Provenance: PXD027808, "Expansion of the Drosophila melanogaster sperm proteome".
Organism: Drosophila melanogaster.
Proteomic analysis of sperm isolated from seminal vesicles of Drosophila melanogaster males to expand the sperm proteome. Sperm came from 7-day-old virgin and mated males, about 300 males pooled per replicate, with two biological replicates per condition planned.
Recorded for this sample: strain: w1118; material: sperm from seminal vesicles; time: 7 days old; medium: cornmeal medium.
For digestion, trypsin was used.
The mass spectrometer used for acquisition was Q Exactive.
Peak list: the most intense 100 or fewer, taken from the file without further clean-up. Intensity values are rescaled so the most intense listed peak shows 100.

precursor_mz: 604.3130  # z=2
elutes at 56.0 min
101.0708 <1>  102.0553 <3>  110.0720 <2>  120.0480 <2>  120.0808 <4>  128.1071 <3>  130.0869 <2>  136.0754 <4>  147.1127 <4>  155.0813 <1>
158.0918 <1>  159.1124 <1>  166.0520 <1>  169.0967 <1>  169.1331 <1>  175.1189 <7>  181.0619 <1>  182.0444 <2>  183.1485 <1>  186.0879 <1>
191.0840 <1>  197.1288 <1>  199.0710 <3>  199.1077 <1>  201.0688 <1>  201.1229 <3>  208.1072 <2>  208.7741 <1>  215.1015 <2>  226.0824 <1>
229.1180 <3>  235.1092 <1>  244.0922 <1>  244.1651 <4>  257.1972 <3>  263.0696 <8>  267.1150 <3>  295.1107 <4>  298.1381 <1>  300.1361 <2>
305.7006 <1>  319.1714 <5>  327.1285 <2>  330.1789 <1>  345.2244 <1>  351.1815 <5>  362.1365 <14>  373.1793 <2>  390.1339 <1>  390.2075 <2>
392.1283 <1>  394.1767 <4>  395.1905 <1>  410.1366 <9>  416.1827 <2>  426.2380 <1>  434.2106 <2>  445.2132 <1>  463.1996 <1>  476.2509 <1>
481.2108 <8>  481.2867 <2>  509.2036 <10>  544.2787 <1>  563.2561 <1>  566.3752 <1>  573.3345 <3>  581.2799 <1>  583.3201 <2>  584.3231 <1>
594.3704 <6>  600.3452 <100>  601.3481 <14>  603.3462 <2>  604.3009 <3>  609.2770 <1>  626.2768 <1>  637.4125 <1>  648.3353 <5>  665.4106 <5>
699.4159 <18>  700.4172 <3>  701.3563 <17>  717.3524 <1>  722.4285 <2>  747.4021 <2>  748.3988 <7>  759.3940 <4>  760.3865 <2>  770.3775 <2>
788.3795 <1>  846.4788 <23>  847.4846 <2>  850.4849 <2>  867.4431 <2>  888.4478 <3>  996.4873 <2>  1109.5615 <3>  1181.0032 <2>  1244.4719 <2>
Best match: VDM(ox)FVPLSQR
How sure: near certain, 99%
Modifications: oxidation on M3; Elemental formula: C53H86N14O16S; Error: +3.9 ppm; Cleavages seen: 6 of 9; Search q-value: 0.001; Protein: Cilia- and flagella-associated protein 43 (Dmel\CG17687, Q9VU57); Order taken from the database: V1-D2, P6-L7, S8-Q9
Fragment ions:
101.0708 imm. Q
120.0808 imm. F
158.0918 y1-NH3
169.1331 VP-CO internal
175.1189 y1
197.1288 VP internal
201.1229 LS internal
215.1015 b2
263.0696 DM(ox) internal
267.1150 M(ox)F-CO internal
295.1107 M(ox)F internal
298.1381 b3-CH4SO
362.1365 b3
373.1793 y3-NH3
390.2075 y3
394.1767 M(ox)FV internal
410.1366 DM(ox)F internal
481.2108 a4
509.2036 b4
583.3201 y5-NH3
584.3231 y5-NH3 13C
600.3452 y5
601.3481 y5 13C
699.4159 y6
700.4172 y6 13C
846.4788 y7
847.4846 y7 13C